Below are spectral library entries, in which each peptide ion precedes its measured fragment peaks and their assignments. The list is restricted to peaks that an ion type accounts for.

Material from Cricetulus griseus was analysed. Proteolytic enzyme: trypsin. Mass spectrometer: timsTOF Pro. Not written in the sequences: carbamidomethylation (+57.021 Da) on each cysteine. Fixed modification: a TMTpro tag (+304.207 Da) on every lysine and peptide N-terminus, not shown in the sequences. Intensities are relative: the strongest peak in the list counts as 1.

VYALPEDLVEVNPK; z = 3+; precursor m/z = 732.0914
	136.077, int 0.12 "imm Y"
	342.130, int 0.22 "internal PED"
	404.284, int 0.07 "b1"
	451.321, int 0.15 "y1"
	455.212, int 0.05 "internal LPED"
	548.371, int 0.41 "y2"
	567.348, int 0.07 "b2"
	638.380, int 0.49 "b3"
	662.420, int 0.33 "y3"
	723.472, int 0.06 "a4"
	751.464, int 1.00 "b4"
	761.473, int 0.04 "y4"
	830.502, int 0.03 "b5-H2O"
	890.521, int 0.08 "y5"
	1092.591, int 0.18 "b7"
Conf.: near certain

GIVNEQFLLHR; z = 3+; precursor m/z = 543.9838
	110.072, int 1.00 "imm H"
	120.082, int 0.82 "imm F"
	175.120, int 0.17 "y1"
	295.153, int 0.10 "y2-NH3"
	334.238, int 0.05 "a1"
	362.236, int 0.34 "b1"
	405.179, int 0.05 "internal EQF"
	425.264, int 0.12 "y3"
	447.325, int 0.31 "a2"
	475.319, int 0.54 "b2"
	538.344, int 0.14 "y4"
	546.393, int 0.03 "a3"
	574.387, int 0.22 "b3"
	660.435, int 0.04 "a4"
	685.412, int 0.27 "y5"
	688.425, int 0.10 "b4"
	796.441, int 0.11 "y6-NH3"
	813.470, int 0.04 "y6"
	817.475, int 0.06 "b5"
	924.508, int 0.04 "y7-H2O"
	925.496, int 0.08 "y7-NH3"
Conf.: near certain

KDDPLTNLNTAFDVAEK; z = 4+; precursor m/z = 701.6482
	120.081, int 0.98 "imm F"
	451.320, int 0.39 "y1"
	532.818, int 0.13 "b4 2+"
	580.360, int 0.43 "y2"
	651.400, int 0.49 "y3"
	750.469, int 0.09 "y4"
	810.466, int 0.30 "b9 2+"
	865.500, int 0.15 "y5"
	967.572, int 0.84 "b3"
	1012.560, int 0.08 "y6"
	1260.755, int 0.49 "b6-H2O"
	1278.752, int 0.56 "b6"
	1364.804, int 0.21 "a7"
	1374.784, int 0.36 "b7-H2O"
	1392.794, int 1.00 "b7"
	1505.870, int 0.36 "b8"
	1774.002, int 0.14 "b11-H2O"
Conf.: near certain